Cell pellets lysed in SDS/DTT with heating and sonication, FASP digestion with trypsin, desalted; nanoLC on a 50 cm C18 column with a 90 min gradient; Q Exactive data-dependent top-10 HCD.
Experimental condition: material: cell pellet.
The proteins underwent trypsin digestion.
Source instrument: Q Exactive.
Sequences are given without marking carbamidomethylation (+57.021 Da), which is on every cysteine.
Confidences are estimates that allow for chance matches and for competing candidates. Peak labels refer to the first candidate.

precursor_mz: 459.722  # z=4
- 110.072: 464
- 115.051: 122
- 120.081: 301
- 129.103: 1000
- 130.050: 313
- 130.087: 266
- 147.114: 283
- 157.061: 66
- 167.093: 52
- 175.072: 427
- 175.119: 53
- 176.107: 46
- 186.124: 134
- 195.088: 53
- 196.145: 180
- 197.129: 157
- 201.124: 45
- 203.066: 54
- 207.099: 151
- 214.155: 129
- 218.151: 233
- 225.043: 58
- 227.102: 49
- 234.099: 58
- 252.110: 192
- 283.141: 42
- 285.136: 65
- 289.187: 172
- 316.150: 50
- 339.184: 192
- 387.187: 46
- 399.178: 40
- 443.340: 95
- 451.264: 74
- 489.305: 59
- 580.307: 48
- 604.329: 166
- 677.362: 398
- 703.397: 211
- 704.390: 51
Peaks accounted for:
m/z 147.11: y1 +K
m/z 218.15: y2 +A
m/z 289.19: y3 +A
m/z 489.31: y5 +SL
m/z 604.33: y6 +D
m/z 703.40: y7 +V
m/z 203.07: b2 +DS
m/z 129.10: y1-H2O
m/z 130.09: y1-NH3
m/z 201.12: y2-NH3
m/z 175.07: a2
m/z 115.05: int GG
m/z 167.09: int GH-CO
m/z 186.12: int GK
m/z 195.09: int GH
m/z 252.11: int GGH
m/z 285.14: int HF
m/z 316.15: int DSL
m/z 387.19: int DSLA
m/z 399.18: int GGHF
m/z 110.07: imm. H
m/z 120.08: imm. F
Proposed peptide: DSGGHFTMDGKVDSLAAK
Match confidence: 90%
Mods: none; Chemical formula: C77H122N22O28S; Theoretical neutral mass: 1834.8520 Da; Matched intensity: 67%; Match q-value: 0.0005; Source protein: Major surface protein (HMPREF9195_00983, A0AA87NTL4); Protein positions: 101-118; Measured neutral mass: 1834.859 Da; Residues the ladder does not order: D1-S2, G3-K11, S14-L15